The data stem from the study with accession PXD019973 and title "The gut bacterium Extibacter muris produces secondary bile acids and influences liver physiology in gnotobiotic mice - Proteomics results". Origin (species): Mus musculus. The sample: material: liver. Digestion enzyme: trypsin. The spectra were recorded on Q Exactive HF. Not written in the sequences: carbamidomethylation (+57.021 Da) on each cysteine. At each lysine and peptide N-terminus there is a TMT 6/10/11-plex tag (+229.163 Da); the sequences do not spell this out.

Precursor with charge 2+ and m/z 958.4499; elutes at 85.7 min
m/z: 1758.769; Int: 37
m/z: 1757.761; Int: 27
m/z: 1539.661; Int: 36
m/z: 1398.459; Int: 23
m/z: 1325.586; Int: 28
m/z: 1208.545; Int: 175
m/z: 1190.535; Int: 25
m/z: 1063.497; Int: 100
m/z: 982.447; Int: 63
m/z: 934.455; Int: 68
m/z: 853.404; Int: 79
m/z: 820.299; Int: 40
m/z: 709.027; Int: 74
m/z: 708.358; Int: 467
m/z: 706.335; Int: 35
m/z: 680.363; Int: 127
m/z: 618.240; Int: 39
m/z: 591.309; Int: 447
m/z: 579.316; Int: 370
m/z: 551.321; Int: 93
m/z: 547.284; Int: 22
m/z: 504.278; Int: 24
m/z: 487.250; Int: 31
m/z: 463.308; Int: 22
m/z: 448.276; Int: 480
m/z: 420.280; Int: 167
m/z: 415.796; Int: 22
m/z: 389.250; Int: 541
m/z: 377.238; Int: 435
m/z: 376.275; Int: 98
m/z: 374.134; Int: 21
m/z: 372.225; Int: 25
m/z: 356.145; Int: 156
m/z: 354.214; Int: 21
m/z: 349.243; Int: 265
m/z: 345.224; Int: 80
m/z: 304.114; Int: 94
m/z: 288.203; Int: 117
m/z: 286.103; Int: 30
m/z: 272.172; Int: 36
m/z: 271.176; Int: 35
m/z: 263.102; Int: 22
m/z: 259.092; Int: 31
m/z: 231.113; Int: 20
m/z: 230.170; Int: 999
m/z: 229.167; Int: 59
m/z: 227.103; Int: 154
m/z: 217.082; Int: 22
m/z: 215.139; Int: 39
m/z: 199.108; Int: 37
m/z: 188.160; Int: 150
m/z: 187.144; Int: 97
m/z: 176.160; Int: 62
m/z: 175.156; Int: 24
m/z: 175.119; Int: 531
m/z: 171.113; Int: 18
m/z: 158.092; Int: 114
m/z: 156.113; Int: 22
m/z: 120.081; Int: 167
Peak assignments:
* 120.081 = imm. F
* 158.092 = y1-NH3
* 175.119 = y1
* 187.144 = int. TL-CO
* 199.108 = int. EP-CO
* 215.139 = int. TL
* 217.082 = int. DT
* 227.103 = int. EP
* 230.170 = cleaved tag
* 259.092 = int. EE
* 263.102 = int. FD
* 271.176 = y2-NH3
* 286.103 = int. SDT-H2O
* 288.203 = y2
* 304.114 = int. SDT
* 349.243 = a1
* 356.145 = int. EPE
* 372.225 = y3-NH3
* 377.238 = b1
* 389.250 = y3
* 420.280 = a2
* 448.276 = b2
* 487.250 = y4-NH3
* 504.278 = y4
* 551.321 = a3
* 579.316 = b3
* 591.309 = y5
* 618.240 = int. PEEFD
* 680.363 = a4
* 706.335 = y6
* 708.358 = b4
* 853.404 = y7
* 934.455 = b6
* 982.447 = y8
* 1063.497 = b7
* 1190.535 = y10-H2O
* 1208.545 = y10
* 1325.586 = b9
* 1539.661 = y13
ID: FAMEPEEFDSDTLR (prob. 99%)
Formula: C81[13C]4H127N18[15N]O29S
Calculated monoisotopic mass: 1914.8872 Da
Error: -1.0 ppm
Share of listed intensity explained: 89%
Backbone bonds with an ion: 12 of 13
From protein: Protein disulfide-isomerase A4 (Pdia4, P08003)
Location: 479-492
Residues whose order the peaks leave open: P5-E6